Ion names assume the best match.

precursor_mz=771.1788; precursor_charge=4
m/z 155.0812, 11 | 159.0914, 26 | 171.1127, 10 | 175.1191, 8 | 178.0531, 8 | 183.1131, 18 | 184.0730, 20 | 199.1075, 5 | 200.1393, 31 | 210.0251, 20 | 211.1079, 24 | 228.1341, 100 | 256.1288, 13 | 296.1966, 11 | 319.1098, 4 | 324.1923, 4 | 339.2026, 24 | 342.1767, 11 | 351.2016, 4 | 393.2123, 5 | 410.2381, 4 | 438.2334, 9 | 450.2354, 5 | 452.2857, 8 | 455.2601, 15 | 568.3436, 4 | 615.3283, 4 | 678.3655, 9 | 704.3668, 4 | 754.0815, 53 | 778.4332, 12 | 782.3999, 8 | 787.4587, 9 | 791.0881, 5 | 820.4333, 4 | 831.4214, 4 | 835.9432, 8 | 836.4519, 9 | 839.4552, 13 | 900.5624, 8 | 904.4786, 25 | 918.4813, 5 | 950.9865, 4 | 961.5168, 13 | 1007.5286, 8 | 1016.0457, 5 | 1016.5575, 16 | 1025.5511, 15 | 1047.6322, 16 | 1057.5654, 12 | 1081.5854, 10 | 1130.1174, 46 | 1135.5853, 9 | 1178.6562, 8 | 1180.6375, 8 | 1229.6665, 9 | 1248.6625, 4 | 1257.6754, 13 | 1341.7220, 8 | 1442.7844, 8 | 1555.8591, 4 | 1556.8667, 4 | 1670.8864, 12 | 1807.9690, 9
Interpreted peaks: 155.0812 internal GP, 171.1127 internal LG, 199.1075 internal PT, 200.1393 a2, 211.1079 b2-NH3, 228.1341 b2, 256.1288 internal GPT, 324.1923 b3-NH3, 339.2026 internal PIQ, 342.1767 internal NLN, 438.2334 b4-NH3, 452.2857 internal PIQI, 455.2601 b4, 568.3436 b5, 704.3668 internal PIQIHD, 778.4332 y13^2, 835.9432 y14^2, 836.4519 y14^2+i, 900.5624 y8, 904.4786 y15^2, 1016.0457 y17-H2O^2, 1016.5575 b10-NH3, 1047.6322 y9, 1081.5854 y18^2, 1130.1174 y19^2, 1178.6562 y10, 1180.6375 y20^2, 1248.6625 y22-H2O^2, 1257.6754 y22^2, 1341.7220 y11, 1442.7844 y12, 1555.8591 y13, 1556.8667 y13+i, 1670.8864 y14, 1807.9690 y15
Proposed sequence: INLNLGPTPIQIHDLTYMFLSRGQLVK, probability 0.99
Mods: none
Formula: C141H229N37O38S
Explained intensity: 62%
Backbone bonds with an ion: 14 of 26

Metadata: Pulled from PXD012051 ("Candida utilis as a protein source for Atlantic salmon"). The origin of the sample is Salmo salar. Digestion enzyme: trypsin. Source instrument: Q Exactive.